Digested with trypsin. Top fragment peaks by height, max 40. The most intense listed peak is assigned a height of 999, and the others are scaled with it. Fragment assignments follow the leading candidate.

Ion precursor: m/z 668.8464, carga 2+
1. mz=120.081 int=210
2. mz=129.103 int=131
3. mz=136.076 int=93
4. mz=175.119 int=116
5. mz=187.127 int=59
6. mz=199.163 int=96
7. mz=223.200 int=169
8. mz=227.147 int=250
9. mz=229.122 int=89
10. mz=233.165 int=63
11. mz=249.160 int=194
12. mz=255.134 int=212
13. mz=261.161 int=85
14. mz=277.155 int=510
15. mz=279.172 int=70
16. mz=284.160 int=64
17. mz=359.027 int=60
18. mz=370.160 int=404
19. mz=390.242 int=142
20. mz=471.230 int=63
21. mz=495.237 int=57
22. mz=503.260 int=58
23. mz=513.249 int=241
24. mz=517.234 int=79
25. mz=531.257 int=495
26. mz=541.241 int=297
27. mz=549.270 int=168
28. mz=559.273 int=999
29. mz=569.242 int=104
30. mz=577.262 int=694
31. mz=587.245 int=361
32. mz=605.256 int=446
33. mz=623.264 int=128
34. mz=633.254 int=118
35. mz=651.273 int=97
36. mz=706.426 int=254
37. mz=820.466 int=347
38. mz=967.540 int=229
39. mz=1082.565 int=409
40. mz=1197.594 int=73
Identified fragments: 175.119 [y1] | 706.426 [y6] | 820.466 [y7] | 967.540 [y8] | 1082.565 [y9] | 1197.594 [y10] | 255.134 [b2] | 370.160 [b3] | 517.234 [b4] | 120.081 [imm. F]
Possible peptides:
1. [Delta:H(2)C(2)]-IDDFNFGTLLR (0.85)
2. another sequence or form (0.15)
Calculated monoisotopic mass: 1335.6823 Da | Cleavages seen: 6 of 10 | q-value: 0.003 | Neutral mass: 1335.678 Da | Stretches of unproven order: F6-L10